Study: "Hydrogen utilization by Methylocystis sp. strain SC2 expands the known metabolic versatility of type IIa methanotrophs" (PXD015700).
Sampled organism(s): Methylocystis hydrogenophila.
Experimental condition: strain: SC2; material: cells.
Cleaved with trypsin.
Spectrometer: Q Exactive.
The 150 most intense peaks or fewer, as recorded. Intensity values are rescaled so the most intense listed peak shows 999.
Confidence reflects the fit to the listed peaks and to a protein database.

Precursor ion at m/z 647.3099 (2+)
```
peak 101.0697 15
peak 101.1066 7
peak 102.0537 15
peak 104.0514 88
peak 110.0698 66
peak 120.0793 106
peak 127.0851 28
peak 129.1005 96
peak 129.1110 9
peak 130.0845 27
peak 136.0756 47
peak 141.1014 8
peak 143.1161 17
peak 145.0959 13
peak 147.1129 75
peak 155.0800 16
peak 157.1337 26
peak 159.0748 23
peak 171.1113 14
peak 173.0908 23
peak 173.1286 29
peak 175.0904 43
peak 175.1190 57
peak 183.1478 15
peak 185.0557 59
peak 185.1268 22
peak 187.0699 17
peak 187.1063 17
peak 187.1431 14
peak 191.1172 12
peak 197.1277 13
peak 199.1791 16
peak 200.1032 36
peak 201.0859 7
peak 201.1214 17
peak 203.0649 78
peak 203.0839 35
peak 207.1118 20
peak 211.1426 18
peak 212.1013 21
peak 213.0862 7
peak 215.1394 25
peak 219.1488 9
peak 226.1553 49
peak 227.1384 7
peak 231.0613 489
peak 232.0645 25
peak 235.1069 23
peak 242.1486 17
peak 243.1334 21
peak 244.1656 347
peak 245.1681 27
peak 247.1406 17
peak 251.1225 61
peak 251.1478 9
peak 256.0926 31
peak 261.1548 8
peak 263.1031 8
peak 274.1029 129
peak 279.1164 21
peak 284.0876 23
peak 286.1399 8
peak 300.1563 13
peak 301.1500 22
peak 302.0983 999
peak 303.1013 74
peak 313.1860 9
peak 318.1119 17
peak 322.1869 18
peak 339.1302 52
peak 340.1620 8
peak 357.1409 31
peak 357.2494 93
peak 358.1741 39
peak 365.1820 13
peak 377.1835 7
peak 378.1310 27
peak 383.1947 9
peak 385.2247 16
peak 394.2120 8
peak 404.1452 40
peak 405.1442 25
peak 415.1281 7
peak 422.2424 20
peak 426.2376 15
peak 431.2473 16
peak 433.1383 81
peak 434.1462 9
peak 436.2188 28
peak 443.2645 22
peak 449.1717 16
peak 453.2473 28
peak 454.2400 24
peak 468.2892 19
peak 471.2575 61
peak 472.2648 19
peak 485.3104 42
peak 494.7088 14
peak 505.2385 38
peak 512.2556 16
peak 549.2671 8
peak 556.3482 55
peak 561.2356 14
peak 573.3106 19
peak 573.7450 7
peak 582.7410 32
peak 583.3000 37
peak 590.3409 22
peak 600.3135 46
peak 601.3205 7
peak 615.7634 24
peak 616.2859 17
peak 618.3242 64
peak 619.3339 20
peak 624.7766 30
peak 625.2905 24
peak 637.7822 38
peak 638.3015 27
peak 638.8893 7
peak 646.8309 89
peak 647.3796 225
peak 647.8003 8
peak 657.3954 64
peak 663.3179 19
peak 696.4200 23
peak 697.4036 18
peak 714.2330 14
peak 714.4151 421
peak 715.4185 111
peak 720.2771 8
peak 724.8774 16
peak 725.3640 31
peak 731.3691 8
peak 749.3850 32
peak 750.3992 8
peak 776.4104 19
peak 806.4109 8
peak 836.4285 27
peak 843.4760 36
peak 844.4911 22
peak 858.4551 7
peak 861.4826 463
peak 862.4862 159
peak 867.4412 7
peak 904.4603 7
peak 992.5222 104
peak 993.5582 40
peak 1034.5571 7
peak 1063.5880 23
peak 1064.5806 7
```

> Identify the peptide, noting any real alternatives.
DDAMFGTAQLPK
Chance of being right: 0.99

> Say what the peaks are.
302.0983	b(3)
231.0613	b(2)
861.4826	y(8)
714.4151	y(7)
244.1656	y(2)
862.4862	y(8) iso1
274.1029	a(3)
715.4185	y(7) iso1
120.0793	imm. F
992.5222	y(9)
129.1005	y(1)-H2O
357.2494	y(3)
104.0514	imm. M
433.1383	b(4)
203.0649	a(2)
147.1129	y(1)
303.1013	b(3) iso1
657.3954	y(6)
251.1225	int(MF-CO)
556.3482	y(5)
226.1553	y(2)-H2O
175.0904	int(AM-CO)
485.3104	y(4)
358.1741	int(GTAQ)
843.4760	y(8)-H2O
200.1032	int(AQ)
203.0839	int(AM)
638.3015	parent-H2O++
245.1681	y(2) iso1
130.0845	y(1)-NH3
232.0645	b(2) iso1
405.1442	a(4)
173.0908	int(TA)
284.0876	b(3)-H2O
159.0748	int(GT)
301.1500	int(TAQ)
279.1164	int(MF)
422.2424	y(8)-H2O++
211.1426	int(LP)
318.1119	int(DAM)
187.0699	int(DA)
242.1486	int(QL)
155.0800	int(TA-H2O)
431.2473	y(8)++
183.1478	int(LP-CO)
101.0697	imm. Q
145.0959	int(TA-CO)
313.1860	int(AQL)
101.1066	imm. K
377.1835	int(FGTA)
415.1281	b(4)-H2O
227.1384	y(2)-NH3

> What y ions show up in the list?
y1, y2, y3, y4, y5, y6, y7, y8 and y9.

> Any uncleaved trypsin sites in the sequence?
It has none.